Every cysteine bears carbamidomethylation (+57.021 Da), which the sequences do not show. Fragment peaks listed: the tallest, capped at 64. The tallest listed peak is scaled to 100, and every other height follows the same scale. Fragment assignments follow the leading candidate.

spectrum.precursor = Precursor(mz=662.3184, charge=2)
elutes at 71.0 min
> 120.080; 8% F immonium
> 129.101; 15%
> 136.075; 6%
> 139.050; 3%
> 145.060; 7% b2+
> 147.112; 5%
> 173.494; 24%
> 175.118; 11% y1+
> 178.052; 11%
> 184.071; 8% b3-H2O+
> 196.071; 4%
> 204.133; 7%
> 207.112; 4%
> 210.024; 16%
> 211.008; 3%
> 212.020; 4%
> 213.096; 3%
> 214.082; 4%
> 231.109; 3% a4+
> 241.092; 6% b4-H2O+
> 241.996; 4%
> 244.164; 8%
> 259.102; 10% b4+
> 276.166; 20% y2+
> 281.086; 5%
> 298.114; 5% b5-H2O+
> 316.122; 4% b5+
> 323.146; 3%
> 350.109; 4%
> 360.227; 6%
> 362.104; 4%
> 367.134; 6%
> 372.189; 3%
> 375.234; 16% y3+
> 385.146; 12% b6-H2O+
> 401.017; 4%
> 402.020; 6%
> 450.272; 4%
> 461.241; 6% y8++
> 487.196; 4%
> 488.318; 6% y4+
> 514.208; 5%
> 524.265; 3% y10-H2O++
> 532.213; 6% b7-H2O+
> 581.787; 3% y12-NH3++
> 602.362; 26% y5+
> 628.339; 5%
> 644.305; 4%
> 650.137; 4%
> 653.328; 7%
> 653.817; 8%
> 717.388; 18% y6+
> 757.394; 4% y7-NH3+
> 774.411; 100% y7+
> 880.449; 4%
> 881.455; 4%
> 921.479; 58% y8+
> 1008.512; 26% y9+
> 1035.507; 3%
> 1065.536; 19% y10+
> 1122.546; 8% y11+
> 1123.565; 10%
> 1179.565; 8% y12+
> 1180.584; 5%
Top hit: GSGGGSFGDNLVTR (confidence 99%)
Calculated mass: 1322.6215 Da | Share of listed intensity explained: 64% | Backbone bonds with an ion: 12 of 13 | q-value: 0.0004 | Precursor neutral mass: 1322.622 Da | Specificity: one end was not made by the enzyme

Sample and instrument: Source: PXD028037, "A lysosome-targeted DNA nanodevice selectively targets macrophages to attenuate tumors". In terms of species, the sample is from Mus musculus. The study asks why tumor-associated macrophages cross-present antigens poorly, linking this to hyperactive lysosomal cysteine protease activity, and tests a lysosome-targeted DNA nanodevice (E64-DNA) that inhibits these proteases in mouse tumor models. Proteomics compared whole-cell lysates of M1 and M2 bone marrow-derived macrophages and sorted M1-like and M2-like tumor-associated macrophages. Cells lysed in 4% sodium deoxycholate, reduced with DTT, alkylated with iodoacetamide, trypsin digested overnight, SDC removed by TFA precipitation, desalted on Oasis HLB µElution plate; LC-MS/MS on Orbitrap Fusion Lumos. Proteins were cut into peptides with trypsin. Precursors were fragmented using HCD; instrument: Orbitrap Fusion Lumos.